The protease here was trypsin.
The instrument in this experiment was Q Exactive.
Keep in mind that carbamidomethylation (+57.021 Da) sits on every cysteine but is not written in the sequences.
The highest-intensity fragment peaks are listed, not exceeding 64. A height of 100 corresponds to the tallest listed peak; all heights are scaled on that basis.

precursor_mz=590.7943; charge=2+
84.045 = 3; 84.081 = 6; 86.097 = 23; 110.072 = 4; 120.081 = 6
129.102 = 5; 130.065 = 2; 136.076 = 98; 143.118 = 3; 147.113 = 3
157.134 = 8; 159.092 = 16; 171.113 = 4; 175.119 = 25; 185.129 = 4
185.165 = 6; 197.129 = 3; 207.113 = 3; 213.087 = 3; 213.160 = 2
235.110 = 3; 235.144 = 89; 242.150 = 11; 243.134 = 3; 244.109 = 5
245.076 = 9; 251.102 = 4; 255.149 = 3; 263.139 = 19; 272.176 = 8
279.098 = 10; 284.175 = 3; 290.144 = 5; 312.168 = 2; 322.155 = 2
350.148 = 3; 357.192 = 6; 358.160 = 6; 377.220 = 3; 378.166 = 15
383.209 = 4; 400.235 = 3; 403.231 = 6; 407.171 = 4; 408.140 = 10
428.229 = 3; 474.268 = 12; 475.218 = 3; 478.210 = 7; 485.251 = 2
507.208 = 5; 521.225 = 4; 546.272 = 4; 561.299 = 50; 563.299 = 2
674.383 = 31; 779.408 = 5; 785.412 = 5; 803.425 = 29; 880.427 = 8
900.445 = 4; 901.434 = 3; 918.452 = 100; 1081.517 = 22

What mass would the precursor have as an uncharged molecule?
1179.574 Da; that is (m/z − 1.00728) times 2.

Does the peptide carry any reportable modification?
No modification to report.

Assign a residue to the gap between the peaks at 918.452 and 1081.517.
The difference is 163.065, which corresponds to tyrosine (Y), residue mass 163.063.

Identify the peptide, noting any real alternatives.
VYDELSALDR - confident

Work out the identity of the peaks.
* 84.045 = immonium E-H2O
* 86.097 = immonium L/I
* 136.076 = immonium Y
* 157.134 = internal AL-CO
* 175.119 = y1
* 185.129 = internal AL
* 235.144 = a2
* 243.134 = internal EL
* 245.076 = internal DE
* 251.102 = internal YD-CO
* 263.139 = b2
* 279.098 = internal YD
* 290.144 = y2
* 358.160 = internal DEL
* 378.166 = b3
* 403.231 = y3
* 408.140 = internal YDE
* 474.268 = y4
* 507.208 = b4
* 521.225 = internal YDEL
* 561.299 = y5
* 674.383 = y6
* 785.412 = y7-H2O
* 803.425 = y7
* 900.445 = y8-H2O
* 901.434 = y8-NH3
* 918.452 = y8
* 1081.517 = y9

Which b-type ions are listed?
b2, b3 and b4.

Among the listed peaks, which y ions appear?
y1, y2, y3, y4, y5, y6, y7, y8 and y9.

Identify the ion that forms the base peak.
The signal at m/z 918.452 corresponds to y8, namely the last 8 residues (DELSALDR), charge 1+.